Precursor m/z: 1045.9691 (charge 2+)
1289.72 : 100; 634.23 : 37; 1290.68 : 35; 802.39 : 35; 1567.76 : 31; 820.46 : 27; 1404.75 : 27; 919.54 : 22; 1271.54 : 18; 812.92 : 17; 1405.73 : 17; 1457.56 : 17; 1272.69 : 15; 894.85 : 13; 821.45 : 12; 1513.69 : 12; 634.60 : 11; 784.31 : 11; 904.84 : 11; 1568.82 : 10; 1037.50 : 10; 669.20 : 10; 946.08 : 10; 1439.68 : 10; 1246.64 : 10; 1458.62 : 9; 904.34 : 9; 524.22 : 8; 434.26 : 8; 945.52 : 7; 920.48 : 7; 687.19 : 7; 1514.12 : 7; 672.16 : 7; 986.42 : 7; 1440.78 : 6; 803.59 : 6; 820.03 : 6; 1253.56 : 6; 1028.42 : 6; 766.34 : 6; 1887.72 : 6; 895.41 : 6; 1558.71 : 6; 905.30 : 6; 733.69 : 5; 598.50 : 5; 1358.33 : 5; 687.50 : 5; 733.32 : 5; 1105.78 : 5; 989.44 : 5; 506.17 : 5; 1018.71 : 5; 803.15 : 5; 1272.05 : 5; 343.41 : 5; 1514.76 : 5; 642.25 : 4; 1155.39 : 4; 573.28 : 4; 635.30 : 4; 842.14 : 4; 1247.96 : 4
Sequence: YDSSAYDPSSVVSVTVDDGK
Posterior probability: 99%
Mods: none
Calculated monoisotopic mass: 2089.9328 Da
Bond coverage: 13 of 19
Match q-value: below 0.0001
From protein: Uncharacterized protein (AB1Y20_023395, A0AB34JDT7)
Organism: Prymnesium parvum
Order not fixed by the main ion series: Y1-S4, P8-S9, G19-K20
Marked peaks:
1289.72 : 100 = y13; 634.23 : 37 = y6; 1290.68 : 35 = y13+i; 802.39 : 35 = b7; 1567.76 : 31 = y15; 820.46 : 27 = y8; 1404.75 : 27 = y14; 919.54 : 22 = y9; 1271.54 : 18 = b12; 812.92 : 17 = none; 1405.73 : 17 = y14+i; 1457.56 : 17 = b14; 1272.69 : 15 = none; 894.85 : 13 = none; 821.45 : 12 = y8+i; 1513.69 : 12 = none; 634.60 : 11 = none; 784.31 : 11 = b7-H2O; 904.84 : 11 = none; 1568.82 : 10 = y15+i; 1037.50 : 10 = none; 669.20 : 10 = b6-H2O; 946.08 : 10 = none; 1439.68 : 10 = b14-H2O; 1246.64 : 10 = none; 1458.62 : 9 = b14+i; 904.34 : 9 = none; 524.22 : 8 = b5; 434.26 : 8 = y4; 945.52 : 7 = none; 920.48 : 7 = y9+i; 687.19 : 7 = b6; 1514.12 : 7 = none; 672.16 : 7 = none; 986.42 : 7 = b9; 1440.78 : 6 = b14-H2O+i; 803.59 : 6 = none; 820.03 : 6 = y16^2; 1253.56 : 6 = b12-H2O; 1028.42 : 6 = none; 766.34 : 6 = none; 1887.72 : 6 = b18; 895.41 : 6 = none; 1558.71 : 6 = b15; 905.30 : 6 = none; 733.69 : 5 = none; 598.50 : 5 = none; 1358.33 : 5 = none; 687.50 : 5 = none; 733.32 : 5 = y7; 1105.78 : 5 = none; 989.44 : 5 = none; 506.17 : 5 = b5-H2O; 1018.71 : 5 = y10; 803.15 : 5 = none; 1272.05 : 5 = none; 343.41 : 5 = none; 1514.76 : 5 = none; 642.25 : 4 = none; 1155.39 : 4 = none; 573.28 : 4 = none; 635.30 : 4 = none; 842.14 : 4 = none; 1247.96 : 4 = none

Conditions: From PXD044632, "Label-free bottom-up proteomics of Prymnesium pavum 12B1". Species sampled: Prymnesium parvum. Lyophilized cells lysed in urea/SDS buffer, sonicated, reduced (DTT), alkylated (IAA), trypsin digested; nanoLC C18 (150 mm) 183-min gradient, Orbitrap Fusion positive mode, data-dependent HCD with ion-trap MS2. Conditions of this sample: strain: 12B1; material: lyophilized cell pellet; extract: tryptic peptides (urea/SDS lysate). The enzyme used for digestion was trypsin. MS2 spectra: CID, acquired on Orbitrap Fusion. Fragment masses are of low resolution, good to about 0.5 m/z.